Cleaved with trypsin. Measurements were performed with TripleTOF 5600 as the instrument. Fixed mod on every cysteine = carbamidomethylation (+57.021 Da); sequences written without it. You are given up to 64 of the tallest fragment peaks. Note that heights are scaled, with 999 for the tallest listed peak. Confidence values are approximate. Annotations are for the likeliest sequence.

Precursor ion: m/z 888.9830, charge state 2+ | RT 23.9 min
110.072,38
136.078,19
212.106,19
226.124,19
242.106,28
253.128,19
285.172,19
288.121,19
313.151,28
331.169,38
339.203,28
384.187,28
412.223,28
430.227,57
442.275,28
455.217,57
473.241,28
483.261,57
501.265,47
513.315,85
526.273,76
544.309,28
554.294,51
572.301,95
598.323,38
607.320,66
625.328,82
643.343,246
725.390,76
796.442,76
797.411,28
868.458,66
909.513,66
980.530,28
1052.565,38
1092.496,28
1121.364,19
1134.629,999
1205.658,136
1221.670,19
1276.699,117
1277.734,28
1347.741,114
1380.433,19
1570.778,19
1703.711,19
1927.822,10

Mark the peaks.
{"b4-H2O": 313.151, "internal-PGAI": 339.203, "b5-H2O": 412.223, "b5": 430.227, "y4": 442.275, "b6-H2O": 483.261, "b6": 501.265, "y5": 513.315, "a7": 544.309, "b7-H2O": 554.294, "b7": 572.301, "b8-H2O": 625.328, "b8": 643.343, "y7": 725.390, "y8": 796.442, "b10": 797.411, "b11": 868.458, "y9": 909.513, "b13": 1052.565, "y12": 1134.629, "y13": 1205.658, "y14": 1276.699, "y15": 1347.741}

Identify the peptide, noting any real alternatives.
ASTAVAAAPGAIAPDAPAVR
Probability: 0.99

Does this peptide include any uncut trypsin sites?
No.

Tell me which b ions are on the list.
b5, b6, b7, b8, b10, b11 and b13.

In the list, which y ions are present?
y4, y5, y7, y8, y9, y12, y13, y14 and y15.